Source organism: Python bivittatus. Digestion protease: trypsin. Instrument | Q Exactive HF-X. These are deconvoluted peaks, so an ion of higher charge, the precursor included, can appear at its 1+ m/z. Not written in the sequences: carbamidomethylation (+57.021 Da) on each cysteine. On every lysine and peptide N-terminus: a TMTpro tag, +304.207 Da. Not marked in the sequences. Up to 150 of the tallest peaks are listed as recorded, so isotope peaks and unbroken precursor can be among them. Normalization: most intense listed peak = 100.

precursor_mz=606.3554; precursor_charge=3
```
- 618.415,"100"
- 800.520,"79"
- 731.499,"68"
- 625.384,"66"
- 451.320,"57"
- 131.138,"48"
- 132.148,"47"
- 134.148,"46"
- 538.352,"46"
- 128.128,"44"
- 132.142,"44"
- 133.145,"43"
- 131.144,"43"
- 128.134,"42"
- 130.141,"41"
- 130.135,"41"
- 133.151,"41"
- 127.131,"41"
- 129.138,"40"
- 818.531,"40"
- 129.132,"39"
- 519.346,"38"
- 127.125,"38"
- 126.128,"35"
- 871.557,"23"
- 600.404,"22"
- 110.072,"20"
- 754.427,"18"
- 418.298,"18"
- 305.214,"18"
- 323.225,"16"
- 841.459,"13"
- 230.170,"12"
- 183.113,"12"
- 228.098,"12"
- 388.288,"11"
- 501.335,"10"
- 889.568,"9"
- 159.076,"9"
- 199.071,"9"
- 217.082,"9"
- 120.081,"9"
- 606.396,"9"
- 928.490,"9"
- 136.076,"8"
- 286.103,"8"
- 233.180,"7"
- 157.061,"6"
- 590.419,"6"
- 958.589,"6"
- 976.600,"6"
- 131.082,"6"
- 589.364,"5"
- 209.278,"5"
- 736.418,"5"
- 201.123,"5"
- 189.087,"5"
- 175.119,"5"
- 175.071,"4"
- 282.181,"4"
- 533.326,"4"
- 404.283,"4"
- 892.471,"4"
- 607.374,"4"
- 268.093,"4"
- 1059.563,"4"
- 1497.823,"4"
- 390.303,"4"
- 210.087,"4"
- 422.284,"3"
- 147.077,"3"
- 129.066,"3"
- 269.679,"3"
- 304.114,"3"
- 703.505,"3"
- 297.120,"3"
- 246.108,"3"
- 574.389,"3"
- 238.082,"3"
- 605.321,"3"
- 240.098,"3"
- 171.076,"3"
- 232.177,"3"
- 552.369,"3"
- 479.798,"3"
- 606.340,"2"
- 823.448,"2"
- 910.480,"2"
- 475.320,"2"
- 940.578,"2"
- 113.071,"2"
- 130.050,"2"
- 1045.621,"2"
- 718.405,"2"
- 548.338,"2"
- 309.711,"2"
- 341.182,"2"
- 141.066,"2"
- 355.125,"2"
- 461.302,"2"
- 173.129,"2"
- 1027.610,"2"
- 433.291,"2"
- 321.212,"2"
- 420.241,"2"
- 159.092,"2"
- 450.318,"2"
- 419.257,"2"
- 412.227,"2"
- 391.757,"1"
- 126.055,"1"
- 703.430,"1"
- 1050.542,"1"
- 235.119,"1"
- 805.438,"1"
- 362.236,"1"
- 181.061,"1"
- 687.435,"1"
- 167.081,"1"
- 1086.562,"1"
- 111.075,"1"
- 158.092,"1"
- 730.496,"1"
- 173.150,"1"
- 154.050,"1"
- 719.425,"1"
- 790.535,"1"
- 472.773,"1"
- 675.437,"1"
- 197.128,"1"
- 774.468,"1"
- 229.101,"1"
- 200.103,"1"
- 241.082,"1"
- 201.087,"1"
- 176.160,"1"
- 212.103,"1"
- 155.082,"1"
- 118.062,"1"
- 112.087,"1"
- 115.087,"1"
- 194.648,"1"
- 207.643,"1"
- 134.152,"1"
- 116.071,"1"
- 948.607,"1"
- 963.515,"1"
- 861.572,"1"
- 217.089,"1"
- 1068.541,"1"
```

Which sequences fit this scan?
LTVLSASSESSK (firm)

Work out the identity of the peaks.
reporter ion = 126.13, reporter ion = 127.13, reporter ion = 127.13, reporter ion = 128.13, reporter ion = 128.13, reporter ion = 129.13, reporter ion = 129.14, reporter ion = 130.14, reporter ion = 130.14, internal-SA-CO = 131.08, reporter ion = 131.14, reporter ion = 131.14, reporter ion = 132.14, reporter ion = 132.15, reporter ion = 133.15, reporter ion = 133.15, reporter ion = 134.15, reporter ion = 134.15, internal-SA-H2O = 141.07, internal-SS-CO = 147.08, internal-SS-H2O = 157.06, internal-SA = 159.08, internal-TV-CO = 173.13, internal-SS = 175.07, internal-TV-H2O = 183.11, internal-SE-CO = 189.09, internal-SE-H2O = 199.07, internal-TV = 201.12, internal-SE = 217.08, internal-SAS-H2O = 228.10, internal-SAS-H2O M+1 = 229.10, internal-SAS = 246.11, y2++ = 269.68, internal-SSE-H2O = 286.10, internal-SSE = 304.11, cleaved tag = 305.21, a1 = 390.30, y5-H2O++ = 412.23, b1 = 418.30, y1 = 451.32, b2-H2O = 501.34, b2 = 519.35, y2 = 538.35, a3 = 590.42, b3-H2O = 600.40, y3-H2O = 607.37, b3 = 618.42, y3 = 625.38, a4 = 703.51, b4 = 731.50, y4-H2O = 736.42, y4 = 754.43, a5 = 790.54, b5-H2O = 800.52, b5 = 818.53, y5-H2O = 823.45, y5 = 841.46, a6 = 861.57, b6-H2O = 871.56, b6 = 889.57, y6-H2O = 910.48, y6 = 928.49, a7 = 948.61, b7-H2O = 958.59, b7 = 976.60, b8-H2O = 1045.62, y8-H2O = 1068.54, y8 = 1086.56

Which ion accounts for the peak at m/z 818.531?
What appears at m/z 818.531 is b5, namely the first 5 residues (LTVLS), charge 1+.

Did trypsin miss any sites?
Count: 0.

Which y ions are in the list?
y1, y2, y3, y4, y5, y6 and y8.